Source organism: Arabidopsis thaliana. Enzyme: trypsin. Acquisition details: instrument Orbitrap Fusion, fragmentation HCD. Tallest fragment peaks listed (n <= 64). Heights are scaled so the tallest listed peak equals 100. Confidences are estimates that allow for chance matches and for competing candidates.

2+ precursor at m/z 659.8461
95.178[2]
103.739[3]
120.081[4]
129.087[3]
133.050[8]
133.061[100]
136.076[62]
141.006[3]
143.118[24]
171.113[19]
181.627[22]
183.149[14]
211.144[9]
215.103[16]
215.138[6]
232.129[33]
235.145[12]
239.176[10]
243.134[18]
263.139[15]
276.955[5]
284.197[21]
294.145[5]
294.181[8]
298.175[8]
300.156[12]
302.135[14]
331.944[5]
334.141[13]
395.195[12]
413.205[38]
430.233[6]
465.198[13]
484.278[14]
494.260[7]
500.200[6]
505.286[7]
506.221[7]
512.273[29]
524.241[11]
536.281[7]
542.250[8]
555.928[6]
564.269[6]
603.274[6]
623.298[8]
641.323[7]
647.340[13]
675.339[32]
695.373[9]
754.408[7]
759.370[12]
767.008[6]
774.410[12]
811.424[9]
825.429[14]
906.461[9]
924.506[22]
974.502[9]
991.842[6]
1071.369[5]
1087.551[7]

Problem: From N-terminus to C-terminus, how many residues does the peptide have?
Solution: It contains 12 residues.

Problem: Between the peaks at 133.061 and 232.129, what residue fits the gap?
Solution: Taking the difference yields 99.068, in agreement with valine (V), residue mass 99.068.

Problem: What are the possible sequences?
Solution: GIIEPISDVYVN (99%)

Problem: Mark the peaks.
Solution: 133.061: y1 | 136.076: immonium Y | 143.118: a2 | 171.113: b2 | 183.149: PI-CO internal | 211.144: PI internal | 215.103: y2-NH3 | 215.138: IE-CO internal | 232.129: y2 | 235.145: VY-CO internal | 243.134: IE internal | 263.139: VY internal | 284.197: b3 | 298.175: PIS internal | 302.135: SDV internal | 395.195: y3 | 413.205: PISD internal | 465.198: SDVY internal | 494.260: y4 | 512.273: PISDV internal | 675.339: PISDVY internal | 825.429: b8 | 906.461: y8 | 924.506: b9 | 1087.551: b10